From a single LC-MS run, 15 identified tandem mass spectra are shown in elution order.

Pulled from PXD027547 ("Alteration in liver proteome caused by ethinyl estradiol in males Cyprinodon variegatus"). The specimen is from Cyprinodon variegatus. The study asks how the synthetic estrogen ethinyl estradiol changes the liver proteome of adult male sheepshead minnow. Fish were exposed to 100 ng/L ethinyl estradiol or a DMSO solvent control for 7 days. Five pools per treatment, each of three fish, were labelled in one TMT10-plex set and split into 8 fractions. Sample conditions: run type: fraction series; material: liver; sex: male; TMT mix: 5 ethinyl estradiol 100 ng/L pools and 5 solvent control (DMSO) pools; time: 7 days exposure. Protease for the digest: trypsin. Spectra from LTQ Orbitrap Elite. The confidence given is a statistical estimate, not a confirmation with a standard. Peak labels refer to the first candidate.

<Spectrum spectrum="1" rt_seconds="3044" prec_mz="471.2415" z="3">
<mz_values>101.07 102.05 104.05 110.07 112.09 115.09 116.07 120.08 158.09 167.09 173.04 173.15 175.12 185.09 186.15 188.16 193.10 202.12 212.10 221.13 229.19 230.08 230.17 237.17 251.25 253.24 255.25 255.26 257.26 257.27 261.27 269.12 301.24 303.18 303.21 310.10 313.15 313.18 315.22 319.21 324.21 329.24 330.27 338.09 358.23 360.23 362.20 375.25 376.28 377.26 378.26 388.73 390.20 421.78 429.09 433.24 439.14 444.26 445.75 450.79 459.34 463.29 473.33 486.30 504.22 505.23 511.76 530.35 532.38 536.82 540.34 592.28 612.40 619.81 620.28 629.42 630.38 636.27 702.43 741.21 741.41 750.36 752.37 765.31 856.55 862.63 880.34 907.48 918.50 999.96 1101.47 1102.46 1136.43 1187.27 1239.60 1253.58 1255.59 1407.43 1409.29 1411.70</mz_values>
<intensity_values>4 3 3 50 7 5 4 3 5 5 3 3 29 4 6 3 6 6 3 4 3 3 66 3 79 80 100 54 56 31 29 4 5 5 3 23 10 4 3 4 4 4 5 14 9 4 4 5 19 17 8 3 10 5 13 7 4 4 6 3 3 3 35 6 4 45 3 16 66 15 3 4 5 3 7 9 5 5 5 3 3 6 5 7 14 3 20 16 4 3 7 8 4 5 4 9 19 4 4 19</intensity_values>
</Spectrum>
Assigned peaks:
175.12: y1 +R
532.38: y2 +K(+229.16)
324.21: y3++ +D
388.73: y4++ +E
907.48: y5 +M
511.76: y6++ +D
390.20: b1 +(+229.16)-C(+57.02)
505.23: b2 +D
636.27: b3 +M
765.31: b4 +E
880.34: b5 +D
158.09: y1-NH3
630.38: y3-NH3
362.20: a1
1411.70: parent
102.05: imm E
104.05: imm M
112.09: imm R-NH3
230.17: whole tag
Best candidate: (+229.16)-C(+57.02)DMEDK(+229.16)R
P(correct): 0.99

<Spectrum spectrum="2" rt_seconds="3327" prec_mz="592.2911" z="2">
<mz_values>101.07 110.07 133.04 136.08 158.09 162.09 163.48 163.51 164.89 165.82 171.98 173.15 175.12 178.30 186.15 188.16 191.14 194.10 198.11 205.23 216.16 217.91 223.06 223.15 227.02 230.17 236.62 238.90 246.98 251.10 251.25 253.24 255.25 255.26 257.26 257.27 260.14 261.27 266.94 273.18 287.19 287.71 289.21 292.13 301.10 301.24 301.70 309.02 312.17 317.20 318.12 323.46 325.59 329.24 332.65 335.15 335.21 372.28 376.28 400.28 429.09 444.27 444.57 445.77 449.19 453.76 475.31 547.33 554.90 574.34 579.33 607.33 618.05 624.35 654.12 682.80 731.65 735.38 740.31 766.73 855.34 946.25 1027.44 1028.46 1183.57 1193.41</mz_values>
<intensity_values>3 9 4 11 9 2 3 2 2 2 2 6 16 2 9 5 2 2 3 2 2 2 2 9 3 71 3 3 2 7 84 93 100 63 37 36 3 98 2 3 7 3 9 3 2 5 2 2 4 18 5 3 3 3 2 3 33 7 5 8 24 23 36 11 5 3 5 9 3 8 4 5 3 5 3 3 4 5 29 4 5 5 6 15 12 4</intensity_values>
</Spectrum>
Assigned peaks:
175.12: y1 +R
335.15: y2 +C(+57.02)
449.19: y3 +N
740.31: y5 +YQ
855.34: y6 +D
329.24: b1 +(+229.16)-V
444.27: b2 +D
607.33: b3 +Y
735.38: b4 +Q
158.09: y1-NH3
318.12: y2-NH3
301.24: a1
579.33: a3
1183.57: parent
101.07: imm Q
133.04: imm C(cam)
136.08: imm Y
230.17: whole tag
Best candidate: (+229.16)-VDYQNC(+57.02)R
P(correct): 0.90

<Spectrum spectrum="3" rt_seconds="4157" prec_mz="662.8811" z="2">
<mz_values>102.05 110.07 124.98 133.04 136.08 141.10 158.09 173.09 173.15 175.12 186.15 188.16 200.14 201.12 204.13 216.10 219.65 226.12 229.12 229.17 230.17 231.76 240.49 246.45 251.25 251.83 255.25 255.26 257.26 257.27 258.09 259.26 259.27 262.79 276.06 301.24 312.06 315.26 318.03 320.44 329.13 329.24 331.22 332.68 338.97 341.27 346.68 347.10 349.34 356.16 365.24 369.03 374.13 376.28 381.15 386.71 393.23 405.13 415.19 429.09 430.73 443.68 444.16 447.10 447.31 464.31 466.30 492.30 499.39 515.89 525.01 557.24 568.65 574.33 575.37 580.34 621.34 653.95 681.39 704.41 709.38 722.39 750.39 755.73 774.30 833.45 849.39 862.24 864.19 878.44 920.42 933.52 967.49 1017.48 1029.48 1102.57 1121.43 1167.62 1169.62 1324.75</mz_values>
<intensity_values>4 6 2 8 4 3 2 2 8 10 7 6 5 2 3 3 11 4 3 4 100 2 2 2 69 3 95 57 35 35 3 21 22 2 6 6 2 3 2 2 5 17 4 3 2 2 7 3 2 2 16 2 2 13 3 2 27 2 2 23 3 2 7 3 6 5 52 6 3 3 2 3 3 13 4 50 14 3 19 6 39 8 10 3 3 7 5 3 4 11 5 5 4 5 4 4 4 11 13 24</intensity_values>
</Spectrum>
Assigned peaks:
376.28: y1 +K(+229.16)
447.31: y2 +A
575.37: y3 +Q
704.41: y4 +E
833.45: y5 +E
393.23: b1 +(+229.16)-Y
492.30: b2 +V
621.34: b3 +E
750.39: b4 +E
878.44: b5 +Q
365.24: a1
464.31: a2
722.39: a4
1324.75: parent
102.05: imm E
136.08: imm Y
230.17: whole tag
Best candidate: (+229.16)-YVEEQAK(+229.16)
P(correct): 0.90

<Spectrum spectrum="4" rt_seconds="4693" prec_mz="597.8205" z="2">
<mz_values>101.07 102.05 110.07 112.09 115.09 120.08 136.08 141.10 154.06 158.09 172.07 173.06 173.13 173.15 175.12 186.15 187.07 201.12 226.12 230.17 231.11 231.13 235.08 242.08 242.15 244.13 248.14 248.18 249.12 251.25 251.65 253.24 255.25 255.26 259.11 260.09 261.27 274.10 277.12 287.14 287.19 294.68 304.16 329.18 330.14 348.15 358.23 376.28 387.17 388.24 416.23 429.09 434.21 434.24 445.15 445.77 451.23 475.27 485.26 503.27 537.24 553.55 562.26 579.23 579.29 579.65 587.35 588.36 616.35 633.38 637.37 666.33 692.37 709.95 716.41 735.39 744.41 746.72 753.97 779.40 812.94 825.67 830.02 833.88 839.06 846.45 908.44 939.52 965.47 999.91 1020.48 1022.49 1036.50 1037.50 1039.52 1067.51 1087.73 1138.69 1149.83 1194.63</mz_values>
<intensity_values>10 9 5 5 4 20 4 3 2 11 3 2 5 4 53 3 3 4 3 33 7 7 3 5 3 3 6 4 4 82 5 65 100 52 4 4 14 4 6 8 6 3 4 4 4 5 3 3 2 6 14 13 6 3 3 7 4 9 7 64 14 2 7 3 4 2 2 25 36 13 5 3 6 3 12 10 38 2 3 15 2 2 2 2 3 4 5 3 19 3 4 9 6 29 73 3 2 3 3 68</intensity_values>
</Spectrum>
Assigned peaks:
175.12: y1 +R
304.16: y2 +E
451.23: y3 +F
579.29: y4 +Q
692.37: y5 +I
779.40: y6 +S
908.44: y7 +E
287.19: b1 +(+229.16)-G
416.23: b2 +E
503.27: b3 +S
616.35: b4 +I
744.41: b5 +Q
158.09: y1-NH3
287.14: y2-NH3
434.21: y3-NH3
562.26: y4-NH3
485.26: b3-H2O
388.24: a2
475.27: a3
588.36: a4
716.41: a5
1194.63: parent
329.18: internal SIQ
101.07: imm Q
102.05: imm E
112.09: imm R-NH3
120.08: imm F
230.17: whole tag
Best candidate: (+229.16)-GESIQFER
P(correct): 0.99

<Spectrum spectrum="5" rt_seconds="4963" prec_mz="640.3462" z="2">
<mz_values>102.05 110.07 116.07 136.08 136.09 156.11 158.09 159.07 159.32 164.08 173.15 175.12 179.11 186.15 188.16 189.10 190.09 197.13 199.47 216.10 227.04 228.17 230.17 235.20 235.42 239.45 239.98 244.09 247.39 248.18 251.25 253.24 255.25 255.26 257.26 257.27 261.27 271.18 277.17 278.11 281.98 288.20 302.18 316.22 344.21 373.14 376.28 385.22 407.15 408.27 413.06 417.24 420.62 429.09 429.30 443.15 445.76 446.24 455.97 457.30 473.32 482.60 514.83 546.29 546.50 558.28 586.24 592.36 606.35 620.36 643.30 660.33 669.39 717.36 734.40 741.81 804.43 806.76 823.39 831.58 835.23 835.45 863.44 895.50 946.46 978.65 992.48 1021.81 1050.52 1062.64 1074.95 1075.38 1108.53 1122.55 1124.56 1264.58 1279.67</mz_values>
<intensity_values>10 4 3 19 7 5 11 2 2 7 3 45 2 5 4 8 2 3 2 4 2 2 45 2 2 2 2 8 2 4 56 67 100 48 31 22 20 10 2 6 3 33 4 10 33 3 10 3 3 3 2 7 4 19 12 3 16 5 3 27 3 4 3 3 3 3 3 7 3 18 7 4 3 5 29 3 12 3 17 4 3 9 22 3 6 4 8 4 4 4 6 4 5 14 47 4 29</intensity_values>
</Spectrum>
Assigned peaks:
175.12: y1 +R
288.20: y2 +L
417.24: y3 +E
546.29: y4 +E
660.33: y5 +N
823.39: y6 +Y
344.21: b1 +(+229.16)-N
457.30: b2 +I
620.36: b3 +Y
734.40: b4 +N
863.44: b5 +E
992.48: b6 +E
158.09: y1-NH3
271.18: y2-NH3
643.30: y5-NH3
316.22: a1
429.30: a2
592.36: a3
835.45: a5
373.14: internal NEE
407.15: internal YNE
102.05: imm E
136.08: imm Y
230.17: whole tag
Best candidate: (+229.16)-NIYNEELR
P(correct): 0.99

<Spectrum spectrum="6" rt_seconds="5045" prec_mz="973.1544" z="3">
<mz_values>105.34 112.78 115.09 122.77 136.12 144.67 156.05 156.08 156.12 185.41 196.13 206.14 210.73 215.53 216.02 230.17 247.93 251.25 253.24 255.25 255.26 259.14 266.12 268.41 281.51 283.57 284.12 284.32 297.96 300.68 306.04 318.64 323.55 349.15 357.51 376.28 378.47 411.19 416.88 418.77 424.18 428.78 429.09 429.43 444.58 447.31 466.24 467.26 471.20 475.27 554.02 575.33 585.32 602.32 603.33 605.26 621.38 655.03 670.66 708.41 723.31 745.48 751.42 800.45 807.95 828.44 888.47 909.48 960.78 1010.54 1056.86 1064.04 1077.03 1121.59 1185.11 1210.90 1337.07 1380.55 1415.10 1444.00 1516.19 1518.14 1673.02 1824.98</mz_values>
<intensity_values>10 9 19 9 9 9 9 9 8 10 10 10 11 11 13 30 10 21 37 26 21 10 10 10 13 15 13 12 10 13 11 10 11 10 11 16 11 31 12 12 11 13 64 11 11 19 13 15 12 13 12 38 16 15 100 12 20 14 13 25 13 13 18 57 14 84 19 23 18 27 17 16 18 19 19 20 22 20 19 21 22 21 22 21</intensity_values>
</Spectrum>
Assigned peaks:
376.28: y1 +K(+229.16)
447.31: y2 +A
621.38: y4 +SS
708.41: y5 +S
909.48: y7 +NS
1010.54: y8 +T
475.27: b3 +(+229.16)-ASS
603.33: b4 +Q
828.44: b6 +PQ
585.32: b4-H2O
575.33: a4
800.45: a6
284.12: internal EPG
411.19: internal PPSE
230.17: whole tag
Best candidate: (+229.16)-ASSQPQPPSEPGEESGLTNSSSSAK(+229.16)
P(correct): 0.90

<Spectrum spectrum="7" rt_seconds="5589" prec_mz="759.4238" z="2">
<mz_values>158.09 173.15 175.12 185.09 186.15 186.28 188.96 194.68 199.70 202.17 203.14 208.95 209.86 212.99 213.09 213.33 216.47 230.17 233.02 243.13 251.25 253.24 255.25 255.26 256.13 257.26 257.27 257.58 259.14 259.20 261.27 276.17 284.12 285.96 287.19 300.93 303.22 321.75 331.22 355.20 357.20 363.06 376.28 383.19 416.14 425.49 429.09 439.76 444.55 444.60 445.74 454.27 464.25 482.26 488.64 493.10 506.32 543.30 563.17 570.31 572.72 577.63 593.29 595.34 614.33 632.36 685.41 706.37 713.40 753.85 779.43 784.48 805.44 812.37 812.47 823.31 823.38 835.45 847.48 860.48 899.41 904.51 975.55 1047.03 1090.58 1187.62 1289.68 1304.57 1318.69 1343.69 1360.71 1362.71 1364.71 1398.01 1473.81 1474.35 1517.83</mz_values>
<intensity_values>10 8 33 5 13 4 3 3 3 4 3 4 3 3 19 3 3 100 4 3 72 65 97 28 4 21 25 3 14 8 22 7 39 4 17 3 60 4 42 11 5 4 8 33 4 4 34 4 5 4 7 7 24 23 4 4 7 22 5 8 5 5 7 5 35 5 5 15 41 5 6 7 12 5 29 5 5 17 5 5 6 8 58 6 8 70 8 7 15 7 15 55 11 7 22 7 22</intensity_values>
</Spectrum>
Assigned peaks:
175.12: y1 +R
276.17: y2 +T
464.25: y4 +ST
593.29: y5 +E
706.37: y6 +I
805.44: y7 +V
904.51: y8 +V
975.55: y9 +A
1090.58: y10 +D
1187.62: y11 +P
331.22: b1 +(+229.16)-T
543.30: b3 +PD
614.33: b4 +A
713.40: b5 +V
812.47: b6 +V
158.09: y1-NH3
259.14: y2-NH3
303.22: a1
685.41: a5
784.48: a6
1517.83: parent
284.12: internal PDA
383.19: internal PDAV
482.26: internal PDAVV
595.34: internal PDAVVI
230.17: whole tag
Best candidate: (+229.16)-TPDAVVIESTTR
P(correct): 0.99

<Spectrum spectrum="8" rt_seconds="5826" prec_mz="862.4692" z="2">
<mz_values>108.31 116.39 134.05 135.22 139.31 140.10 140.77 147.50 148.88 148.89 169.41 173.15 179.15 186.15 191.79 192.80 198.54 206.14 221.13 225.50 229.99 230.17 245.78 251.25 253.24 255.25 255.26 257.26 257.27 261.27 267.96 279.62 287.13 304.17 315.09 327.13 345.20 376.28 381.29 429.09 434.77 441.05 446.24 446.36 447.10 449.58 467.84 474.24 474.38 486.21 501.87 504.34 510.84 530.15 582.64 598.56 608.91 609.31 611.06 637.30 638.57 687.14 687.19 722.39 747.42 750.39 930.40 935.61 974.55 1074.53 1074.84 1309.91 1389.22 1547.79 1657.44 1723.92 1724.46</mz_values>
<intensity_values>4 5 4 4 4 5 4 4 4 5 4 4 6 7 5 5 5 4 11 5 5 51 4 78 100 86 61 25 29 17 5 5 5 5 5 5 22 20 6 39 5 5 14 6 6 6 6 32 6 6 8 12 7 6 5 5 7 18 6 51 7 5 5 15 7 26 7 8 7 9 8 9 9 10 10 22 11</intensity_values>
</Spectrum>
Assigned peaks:
376.28: y1 +K(+229.16)
504.34: y2 +Q
747.42: y4 +NE
974.55: y6 +LN
345.20: b1 +(+229.16)-D
474.24: b2 +E
637.30: b3 +Y
750.39: b4 +I
1074.53: b7-NH3
446.24: a2
609.31: a3
722.39: a4
1723.92: parent
230.17: whole tag
Best candidate: (+229.16)-DEYILNNEQK(+229.16)
P(correct): 0.99

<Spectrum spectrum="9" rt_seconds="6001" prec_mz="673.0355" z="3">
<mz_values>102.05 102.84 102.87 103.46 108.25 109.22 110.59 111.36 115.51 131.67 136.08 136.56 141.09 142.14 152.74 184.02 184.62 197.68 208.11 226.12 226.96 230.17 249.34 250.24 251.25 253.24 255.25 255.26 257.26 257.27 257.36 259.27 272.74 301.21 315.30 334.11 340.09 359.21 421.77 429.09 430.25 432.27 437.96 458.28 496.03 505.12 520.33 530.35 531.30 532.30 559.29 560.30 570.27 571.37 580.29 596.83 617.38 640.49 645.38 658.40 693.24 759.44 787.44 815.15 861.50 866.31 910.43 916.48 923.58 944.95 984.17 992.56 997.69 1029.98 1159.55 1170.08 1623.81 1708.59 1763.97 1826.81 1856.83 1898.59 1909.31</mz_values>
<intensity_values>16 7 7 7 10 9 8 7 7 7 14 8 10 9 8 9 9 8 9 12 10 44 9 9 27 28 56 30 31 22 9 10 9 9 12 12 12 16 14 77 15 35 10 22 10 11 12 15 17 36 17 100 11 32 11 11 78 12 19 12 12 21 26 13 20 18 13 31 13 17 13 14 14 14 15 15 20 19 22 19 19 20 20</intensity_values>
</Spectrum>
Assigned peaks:
520.33: y3 +SGK(+229.16)
617.38: y4 +P
359.21: b1 +(+229.16)-E
458.28: b2 +V
571.37: b3 +L
658.40: b4 +S
787.44: b5 +E
916.48: b6 +E
1159.55: b8 +NE
1623.81: b13-H2O
759.44: a5
102.05: imm E
230.17: whole tag
Best candidate: (+229.16)-EVLSEENEIQPSGK(+229.16)
P(correct): 0.99

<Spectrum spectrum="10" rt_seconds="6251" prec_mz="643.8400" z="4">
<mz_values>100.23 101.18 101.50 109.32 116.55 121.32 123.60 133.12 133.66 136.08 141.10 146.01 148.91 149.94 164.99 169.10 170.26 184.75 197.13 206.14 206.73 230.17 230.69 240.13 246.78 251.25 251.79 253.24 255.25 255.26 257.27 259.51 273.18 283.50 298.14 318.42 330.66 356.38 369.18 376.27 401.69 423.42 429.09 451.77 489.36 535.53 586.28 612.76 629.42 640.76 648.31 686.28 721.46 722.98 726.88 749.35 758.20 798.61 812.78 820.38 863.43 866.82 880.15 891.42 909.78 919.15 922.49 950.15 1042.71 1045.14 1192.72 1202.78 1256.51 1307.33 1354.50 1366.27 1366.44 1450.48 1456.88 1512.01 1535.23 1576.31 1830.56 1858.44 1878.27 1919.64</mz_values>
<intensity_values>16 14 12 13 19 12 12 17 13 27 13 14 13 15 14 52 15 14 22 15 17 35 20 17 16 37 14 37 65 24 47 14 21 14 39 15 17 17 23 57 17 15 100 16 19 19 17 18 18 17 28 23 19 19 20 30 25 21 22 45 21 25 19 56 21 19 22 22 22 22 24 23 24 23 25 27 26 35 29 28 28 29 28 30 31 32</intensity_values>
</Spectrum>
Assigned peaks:
376.27: y1 +K(+229.16)
489.36: y2 +I
648.31: b4
749.35: b5 +T
820.38: b6 +A
891.42: b7 +A
629.42: y4-H2O
863.43: a7
230.17: whole tag
Best candidate: (+229.16)-SDSETAAAPAEAPVPAAC(+57.02)TGIK(+229.16)
P(correct): 0.90

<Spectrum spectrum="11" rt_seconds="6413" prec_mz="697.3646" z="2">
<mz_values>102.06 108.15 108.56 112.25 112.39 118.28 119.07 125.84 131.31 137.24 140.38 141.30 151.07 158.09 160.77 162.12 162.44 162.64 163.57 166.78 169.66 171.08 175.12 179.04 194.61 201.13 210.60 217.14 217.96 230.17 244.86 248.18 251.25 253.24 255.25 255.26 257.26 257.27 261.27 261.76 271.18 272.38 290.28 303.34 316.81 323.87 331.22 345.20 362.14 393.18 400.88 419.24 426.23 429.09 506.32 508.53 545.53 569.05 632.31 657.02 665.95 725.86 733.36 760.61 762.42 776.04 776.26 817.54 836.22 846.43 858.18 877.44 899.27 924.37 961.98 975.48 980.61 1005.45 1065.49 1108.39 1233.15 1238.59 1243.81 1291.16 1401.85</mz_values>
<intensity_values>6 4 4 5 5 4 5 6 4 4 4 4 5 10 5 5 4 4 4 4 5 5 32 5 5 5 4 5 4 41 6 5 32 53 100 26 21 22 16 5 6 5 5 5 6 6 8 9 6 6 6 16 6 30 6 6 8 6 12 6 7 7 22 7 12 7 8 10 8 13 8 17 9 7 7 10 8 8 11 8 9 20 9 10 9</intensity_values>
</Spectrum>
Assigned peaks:
175.12: y1 +R
419.24: y3 +MI
762.42: y6 +TLE
877.44: y7 +D
331.22: b1 +(+229.16)-T
632.31: b4 +ADD
733.36: b5 +T
975.48: b7 +LE
158.09: y1-NH3
271.18: y2-NH3
102.06: imm E
230.17: whole tag
Best candidate: (+229.16)-TADDTLEMIR
P(correct): 0.99

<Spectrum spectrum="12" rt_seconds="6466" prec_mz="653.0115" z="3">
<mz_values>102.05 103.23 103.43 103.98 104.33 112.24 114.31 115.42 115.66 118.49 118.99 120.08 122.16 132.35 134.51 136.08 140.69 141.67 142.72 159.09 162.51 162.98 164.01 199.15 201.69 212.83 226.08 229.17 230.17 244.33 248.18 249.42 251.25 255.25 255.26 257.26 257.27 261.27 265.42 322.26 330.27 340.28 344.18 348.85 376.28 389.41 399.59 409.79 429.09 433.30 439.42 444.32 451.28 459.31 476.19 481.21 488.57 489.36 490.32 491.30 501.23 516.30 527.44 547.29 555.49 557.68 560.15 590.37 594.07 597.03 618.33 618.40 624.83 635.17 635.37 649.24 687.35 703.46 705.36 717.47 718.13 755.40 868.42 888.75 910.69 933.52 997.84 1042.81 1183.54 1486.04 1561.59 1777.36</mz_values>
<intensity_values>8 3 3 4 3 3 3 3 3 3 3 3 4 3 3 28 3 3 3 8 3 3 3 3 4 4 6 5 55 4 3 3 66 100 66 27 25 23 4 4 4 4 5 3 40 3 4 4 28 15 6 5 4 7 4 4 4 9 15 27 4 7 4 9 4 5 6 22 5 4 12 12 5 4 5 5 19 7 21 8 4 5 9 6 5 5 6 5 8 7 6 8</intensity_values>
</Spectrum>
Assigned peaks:
376.28: y1 +K(+229.16)
491.30: y2 +D
590.37: y3 +V
703.46: y4 +L
547.29: b3 +(+229.16)-TDT
618.33: b4 +A
705.36: b5 +S
868.42: b6 +Y
1183.54: b9 +EGE
687.35: b5-H2O
102.05: imm E
136.08: imm Y
230.17: whole tag
Best candidate: (+229.16)-TDTASYEGEALVDK(+229.16)
P(correct): 0.99

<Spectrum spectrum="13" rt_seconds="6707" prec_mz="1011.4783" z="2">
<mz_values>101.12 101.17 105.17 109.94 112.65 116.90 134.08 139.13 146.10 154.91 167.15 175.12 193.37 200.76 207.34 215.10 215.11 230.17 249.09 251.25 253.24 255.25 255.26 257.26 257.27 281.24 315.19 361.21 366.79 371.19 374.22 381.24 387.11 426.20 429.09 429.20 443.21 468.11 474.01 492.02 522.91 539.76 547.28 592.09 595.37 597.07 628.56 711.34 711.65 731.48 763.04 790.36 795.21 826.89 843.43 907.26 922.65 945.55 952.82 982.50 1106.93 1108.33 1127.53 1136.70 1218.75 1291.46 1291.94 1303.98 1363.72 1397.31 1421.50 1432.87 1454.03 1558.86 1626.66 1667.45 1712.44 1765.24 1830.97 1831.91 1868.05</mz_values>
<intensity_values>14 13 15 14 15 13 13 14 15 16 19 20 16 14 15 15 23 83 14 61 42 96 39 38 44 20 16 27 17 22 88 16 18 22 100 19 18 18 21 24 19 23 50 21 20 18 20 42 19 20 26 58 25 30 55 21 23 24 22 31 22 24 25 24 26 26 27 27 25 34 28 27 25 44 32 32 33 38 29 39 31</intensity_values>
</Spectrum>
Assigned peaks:
175.12: y1 +R
374.22: y4 +AAG
361.21: b1 +(+229.16)-M
547.28: b3 +AD
790.36: b6 +GEG
215.11: y2-NH3
843.43: y9-CH4SO
230.17: whole tag
Best candidate: (+229.16)-MADGEGLPDGM(+15.99)TLDAAGR
P(correct): 0.90

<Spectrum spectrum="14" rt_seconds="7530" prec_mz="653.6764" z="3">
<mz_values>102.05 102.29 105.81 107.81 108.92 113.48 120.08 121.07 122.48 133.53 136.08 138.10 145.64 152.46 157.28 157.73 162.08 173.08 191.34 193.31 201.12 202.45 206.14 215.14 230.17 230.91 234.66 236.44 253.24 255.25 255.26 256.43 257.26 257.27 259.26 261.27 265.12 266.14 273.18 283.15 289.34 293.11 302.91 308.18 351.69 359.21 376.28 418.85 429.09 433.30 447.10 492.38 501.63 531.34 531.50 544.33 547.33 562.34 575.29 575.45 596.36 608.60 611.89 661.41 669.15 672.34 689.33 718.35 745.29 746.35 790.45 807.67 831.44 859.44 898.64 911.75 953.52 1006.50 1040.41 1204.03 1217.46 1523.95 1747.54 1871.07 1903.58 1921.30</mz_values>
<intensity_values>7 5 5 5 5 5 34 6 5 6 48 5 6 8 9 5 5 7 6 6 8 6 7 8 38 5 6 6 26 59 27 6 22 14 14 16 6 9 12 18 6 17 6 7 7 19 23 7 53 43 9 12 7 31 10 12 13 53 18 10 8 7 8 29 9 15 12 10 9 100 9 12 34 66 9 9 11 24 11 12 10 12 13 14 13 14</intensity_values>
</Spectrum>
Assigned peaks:
376.28: y1 +K(+229.16)
433.30: y2 +G
562.34: y3 +E
661.41: y4 +V
790.45: y5 +E
953.52: y6 +Y
359.21: b1 +(+229.16)-E
575.29: b3 +SE
689.33: b4 +N
746.35: b5 +G
859.44: b6 +I
1006.50: b7 +F
544.33: y3-H2O
718.35: a5
831.44: a6
102.05: imm E
120.08: imm F
136.08: imm Y
230.17: whole tag
Best candidate: (+229.16)-ESENGIFYEVEGK(+229.16)
P(correct): 0.99

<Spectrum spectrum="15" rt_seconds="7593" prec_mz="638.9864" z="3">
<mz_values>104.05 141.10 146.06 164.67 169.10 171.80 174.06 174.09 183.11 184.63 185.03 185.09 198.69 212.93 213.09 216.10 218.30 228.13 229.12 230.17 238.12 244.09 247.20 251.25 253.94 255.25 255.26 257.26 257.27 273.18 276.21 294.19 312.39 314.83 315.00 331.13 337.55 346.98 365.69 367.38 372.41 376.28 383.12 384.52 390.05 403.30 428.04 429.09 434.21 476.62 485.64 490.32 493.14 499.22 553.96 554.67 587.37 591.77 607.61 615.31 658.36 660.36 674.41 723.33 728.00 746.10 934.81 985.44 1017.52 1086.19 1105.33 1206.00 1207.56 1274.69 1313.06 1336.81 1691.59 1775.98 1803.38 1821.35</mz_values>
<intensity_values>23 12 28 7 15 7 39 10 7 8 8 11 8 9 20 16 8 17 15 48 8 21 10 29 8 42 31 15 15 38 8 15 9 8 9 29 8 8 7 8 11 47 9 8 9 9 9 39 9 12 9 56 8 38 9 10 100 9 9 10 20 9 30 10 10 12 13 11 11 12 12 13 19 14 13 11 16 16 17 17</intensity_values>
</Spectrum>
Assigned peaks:
376.28: y1 +K(+229.16)
490.32: y2 +N
587.37: y3 +P
294.19: y3++
674.41: y4 +S
174.06: b1 +(+42.01)-M
146.06: a1
331.13: internal SQD
499.22: internal PASQD
104.05: imm M
230.17: whole tag
Best candidate: (+42.01)-MDPASQDINLNSPNK(+229.16)
P(correct): 0.90